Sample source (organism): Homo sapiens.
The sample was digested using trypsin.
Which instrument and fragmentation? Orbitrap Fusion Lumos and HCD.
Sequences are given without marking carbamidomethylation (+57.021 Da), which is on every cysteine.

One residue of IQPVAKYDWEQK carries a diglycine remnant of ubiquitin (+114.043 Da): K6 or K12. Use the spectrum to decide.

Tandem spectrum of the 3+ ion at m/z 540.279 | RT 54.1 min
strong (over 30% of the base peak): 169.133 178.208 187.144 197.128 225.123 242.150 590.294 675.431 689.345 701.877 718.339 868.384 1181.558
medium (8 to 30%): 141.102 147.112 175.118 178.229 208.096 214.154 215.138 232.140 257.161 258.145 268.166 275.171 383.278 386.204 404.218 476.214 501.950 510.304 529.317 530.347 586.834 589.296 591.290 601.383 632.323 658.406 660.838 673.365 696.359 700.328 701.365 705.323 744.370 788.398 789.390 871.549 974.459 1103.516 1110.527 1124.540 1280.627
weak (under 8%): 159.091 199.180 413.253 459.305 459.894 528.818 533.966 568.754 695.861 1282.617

y4 at 590.294, y5 at 705.323 and y6 at 868.384 will fit K6 but will not fit K12. Assigned site K6: IQPVAK[+114.0429]YDWEQK.

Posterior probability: 0.99
What each peak is:
147.112 → y1
159.091 → imm(W)
169.133 → int. PV-CO
197.128 → int. PV
214.154 → a2
225.123 → b2-NH3
242.150 → b2
257.161 → y2-H2O
258.145 → y2-NH3
268.166 → int. PVA
275.171 → y2
386.204 → y3-H2O
404.218 → y3
413.253 → int. VAK[+114.0429]
510.304 → int. PVAK[+114.0429]
590.294 → y4
591.290 → y8²⁺
673.365 → int. PVAK[+114.0429]Y
689.345 → y10²⁺
705.323 → y5
744.370 → y11-H2O²⁺
788.398 → int. PVAK[+114.0429]YD
868.384 → y6
1110.527 → y7
1181.558 → y8
1280.627 → y9